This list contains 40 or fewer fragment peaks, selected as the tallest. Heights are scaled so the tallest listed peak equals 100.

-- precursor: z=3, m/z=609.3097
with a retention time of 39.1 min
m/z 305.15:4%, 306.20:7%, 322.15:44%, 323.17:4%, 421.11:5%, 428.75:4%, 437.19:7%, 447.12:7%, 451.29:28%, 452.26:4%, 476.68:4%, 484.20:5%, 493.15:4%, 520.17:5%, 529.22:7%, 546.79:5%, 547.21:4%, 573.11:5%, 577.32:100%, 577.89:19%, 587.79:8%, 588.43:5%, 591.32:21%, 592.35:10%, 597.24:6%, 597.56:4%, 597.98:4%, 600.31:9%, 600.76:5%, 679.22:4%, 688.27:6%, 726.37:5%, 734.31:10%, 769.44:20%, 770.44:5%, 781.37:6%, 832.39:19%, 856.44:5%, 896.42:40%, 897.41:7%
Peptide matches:
1) [TMTpro]-TSLYSEDDC[Carbamidomethyl]K[TMTpro] 99%
Modifications: a TMTpro tag on the N-terminus, carbamidomethylation on C9 and a TMTpro tag on K10 | Mass error: +0.7 ppm | Share of listed intensity explained: 19% | Cleavages seen: 4 of 9 | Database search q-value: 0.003 | Order taken from the database: T1-Y4, E6-D7, D8-C9
Identified fragments:
m/z 305.15:4% none, 306.20:7% none, 322.15:44% none, 323.17:4% none, 421.11:5% none, 428.75:4% b5^2, 437.19:7% none, 447.12:7% none, 451.29:28% y1, 452.26:4% y1+i, 476.68:4% none, 484.20:5% none, 493.15:4% none, 520.17:5% none, 529.22:7% y6^2, 546.79:5% none, 547.21:4% none, 573.11:5% none, 577.32:100% none, 577.89:19% none, 587.79:8% none, 588.43:5% b3-H2O, 591.32:21% none, 592.35:10% none, 597.24:6% none, 597.56:4% none, 597.98:4% none, 600.31:9% none, 600.76:5% none, 679.22:4% none, 688.27:6% b9^2, 726.37:5% y3, 734.31:10% none, 769.44:20% b4, 770.44:5% b4+i, 781.37:6% none, 832.39:19% none, 856.44:5% b5, 896.42:40% none, 897.41:7% none

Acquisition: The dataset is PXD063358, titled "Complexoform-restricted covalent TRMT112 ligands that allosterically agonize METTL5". Taxon: Homo sapiens. Conditions of this sample: strain: Ramos; material: cells; extract: streptavidin enrichment of probe-labelled proteins (protein-directed ABPP); method: TMT multiplex, MS3, Orbitrap; multiplexed conditions: DMSO or competitors FWG-1A, FWG-1B, FWG-2A, FWG-2B (50 µM, 3 h) followed by alkyne probes FWG-3A, FWG-3B, FWG-4A, FWG-4B (10 µM, 1 h); fraction: 05. Digestion was done with trypsin. Precursor fragmentation: CID. Fragment m/z values are accurate only to about 0.5.